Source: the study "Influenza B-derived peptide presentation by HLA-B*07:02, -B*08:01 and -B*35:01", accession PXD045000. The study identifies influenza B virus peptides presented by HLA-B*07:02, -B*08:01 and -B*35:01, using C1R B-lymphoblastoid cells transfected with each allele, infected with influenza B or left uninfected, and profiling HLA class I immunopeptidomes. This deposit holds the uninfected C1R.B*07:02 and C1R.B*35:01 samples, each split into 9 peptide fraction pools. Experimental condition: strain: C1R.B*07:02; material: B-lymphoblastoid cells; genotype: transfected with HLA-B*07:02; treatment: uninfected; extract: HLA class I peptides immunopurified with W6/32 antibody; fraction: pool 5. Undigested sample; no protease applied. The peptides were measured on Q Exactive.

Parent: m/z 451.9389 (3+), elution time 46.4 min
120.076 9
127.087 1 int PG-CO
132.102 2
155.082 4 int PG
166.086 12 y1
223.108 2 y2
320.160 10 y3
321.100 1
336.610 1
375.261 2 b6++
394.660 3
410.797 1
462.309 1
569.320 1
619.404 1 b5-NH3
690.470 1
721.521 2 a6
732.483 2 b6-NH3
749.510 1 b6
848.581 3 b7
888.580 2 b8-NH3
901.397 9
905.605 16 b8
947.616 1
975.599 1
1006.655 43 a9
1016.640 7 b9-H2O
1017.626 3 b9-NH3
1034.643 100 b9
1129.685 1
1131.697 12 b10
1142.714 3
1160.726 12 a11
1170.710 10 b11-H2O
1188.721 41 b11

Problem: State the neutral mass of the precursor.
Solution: 1352.795 Da, from (m/z − 1.00728) × 3.

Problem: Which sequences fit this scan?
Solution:
  RPRILIVGEPGF | secure, 99%